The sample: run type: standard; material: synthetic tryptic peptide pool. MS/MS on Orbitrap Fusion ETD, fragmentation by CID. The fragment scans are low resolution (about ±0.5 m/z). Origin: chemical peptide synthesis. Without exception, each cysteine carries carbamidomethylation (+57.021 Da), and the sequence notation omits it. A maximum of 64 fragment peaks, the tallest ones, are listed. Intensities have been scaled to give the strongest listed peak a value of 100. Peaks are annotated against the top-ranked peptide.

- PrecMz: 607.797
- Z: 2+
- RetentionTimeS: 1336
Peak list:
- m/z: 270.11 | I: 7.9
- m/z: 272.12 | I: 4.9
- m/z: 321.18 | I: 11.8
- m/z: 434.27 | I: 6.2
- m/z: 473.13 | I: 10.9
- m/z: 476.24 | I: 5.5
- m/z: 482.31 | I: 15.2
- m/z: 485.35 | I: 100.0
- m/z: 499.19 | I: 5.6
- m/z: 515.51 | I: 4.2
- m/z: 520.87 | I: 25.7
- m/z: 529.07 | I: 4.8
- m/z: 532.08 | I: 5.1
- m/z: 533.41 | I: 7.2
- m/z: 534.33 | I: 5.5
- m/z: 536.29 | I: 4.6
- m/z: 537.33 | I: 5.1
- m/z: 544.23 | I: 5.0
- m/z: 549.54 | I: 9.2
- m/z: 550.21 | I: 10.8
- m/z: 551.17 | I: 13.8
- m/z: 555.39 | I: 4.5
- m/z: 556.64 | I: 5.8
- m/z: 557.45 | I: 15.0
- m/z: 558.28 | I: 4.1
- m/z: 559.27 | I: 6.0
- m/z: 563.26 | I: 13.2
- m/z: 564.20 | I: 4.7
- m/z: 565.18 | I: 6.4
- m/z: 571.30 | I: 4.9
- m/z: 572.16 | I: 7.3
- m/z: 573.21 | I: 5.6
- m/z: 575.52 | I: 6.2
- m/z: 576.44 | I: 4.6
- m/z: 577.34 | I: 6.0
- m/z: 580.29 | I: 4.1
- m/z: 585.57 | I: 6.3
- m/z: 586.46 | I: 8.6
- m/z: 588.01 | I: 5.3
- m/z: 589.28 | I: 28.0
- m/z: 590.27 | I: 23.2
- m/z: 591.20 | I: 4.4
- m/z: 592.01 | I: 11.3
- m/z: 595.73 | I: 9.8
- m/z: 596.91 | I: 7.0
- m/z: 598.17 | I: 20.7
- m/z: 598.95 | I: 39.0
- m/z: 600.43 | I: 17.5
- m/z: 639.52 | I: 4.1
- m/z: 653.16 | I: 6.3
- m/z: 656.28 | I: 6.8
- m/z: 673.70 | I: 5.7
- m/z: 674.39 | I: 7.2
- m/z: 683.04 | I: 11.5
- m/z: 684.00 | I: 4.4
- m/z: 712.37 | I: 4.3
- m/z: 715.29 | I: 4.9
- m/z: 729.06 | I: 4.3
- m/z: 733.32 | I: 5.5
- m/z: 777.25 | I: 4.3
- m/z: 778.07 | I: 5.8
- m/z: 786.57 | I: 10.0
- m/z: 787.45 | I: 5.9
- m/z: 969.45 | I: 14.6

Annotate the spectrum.
* 272.12 = y2
* 482.31 = y4
* 485.35 = y8^2
* 520.87 = y9^2
* 598.95 = precursor-H2O^2
* 712.37 = y6
* 715.29 = b7-H2O
* 733.32 = b7
* 969.45 = y8

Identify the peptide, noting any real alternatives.
SSAPCTEPLPR
Confidence: 99%

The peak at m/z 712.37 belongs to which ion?
m/z 712.37 corresponds to y6, i.e. the last 6 residues (TEPLPR), charge 1+.

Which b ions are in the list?
b7.

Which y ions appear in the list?
y2, y4, y6, y8 and y9.